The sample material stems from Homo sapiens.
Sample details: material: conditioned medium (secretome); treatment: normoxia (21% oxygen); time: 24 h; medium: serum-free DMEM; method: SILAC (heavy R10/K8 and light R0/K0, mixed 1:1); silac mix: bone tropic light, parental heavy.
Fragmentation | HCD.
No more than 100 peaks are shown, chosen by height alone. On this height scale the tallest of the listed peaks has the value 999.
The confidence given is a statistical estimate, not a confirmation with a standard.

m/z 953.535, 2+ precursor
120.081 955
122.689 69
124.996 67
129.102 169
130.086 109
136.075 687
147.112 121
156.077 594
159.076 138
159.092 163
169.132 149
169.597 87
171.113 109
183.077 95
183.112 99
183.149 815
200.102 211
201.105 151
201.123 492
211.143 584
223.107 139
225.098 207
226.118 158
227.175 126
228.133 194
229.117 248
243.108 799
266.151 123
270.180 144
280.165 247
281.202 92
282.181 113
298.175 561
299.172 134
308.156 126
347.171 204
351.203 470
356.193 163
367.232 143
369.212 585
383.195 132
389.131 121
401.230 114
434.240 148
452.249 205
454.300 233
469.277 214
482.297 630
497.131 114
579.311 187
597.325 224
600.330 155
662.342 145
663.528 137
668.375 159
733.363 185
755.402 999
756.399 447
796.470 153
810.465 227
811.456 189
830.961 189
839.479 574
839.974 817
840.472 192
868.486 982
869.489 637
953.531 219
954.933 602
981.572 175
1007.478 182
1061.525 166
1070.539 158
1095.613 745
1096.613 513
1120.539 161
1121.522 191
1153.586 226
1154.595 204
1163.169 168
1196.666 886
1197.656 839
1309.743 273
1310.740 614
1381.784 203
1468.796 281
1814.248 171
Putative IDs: {"EVPLSALTNILSAQLISH": "99%"}
Mods: none
Formula: C85H144N22O27
Matched intensity: 49%
From protein: Plasminogen activator inhibitor 1 (SERPINE1, P05121)
Position in protein: 267-284
Taxon: Homo sapiens
Order not shown by the fragments: E1-V2, P3-A6
What each peak is: [(156.077, "y1"), (201.123, "a2"), (225.098, "y2-H2O"), (229.117, "b2"), (243.108, "y2"), (298.175, "a3"), (356.193, "y3"), (369.212, "internal-PLSA"), (469.277, "y4"), (482.297, "internal-PLSAL"), (579.311, "b6-H2O"), (597.325, "b6"), (668.375, "y6"), (755.402, "y7"), (756.399, "y7 M+1"), (811.456, "b8"), (830.961, "y16-NH3(2+)"), (839.479, "y16(2+)"), (839.974, "y16(2+) M+1"), (840.472, "y16(2+) M+2"), (868.486, "y8"), (869.489, "y8 M+1"), (953.531, "precursor(2+)"), (981.572, "y9"), (1095.613, "y10"), (1096.613, "y10 M+1"), (1196.666, "y11"), (1309.743, "b13")]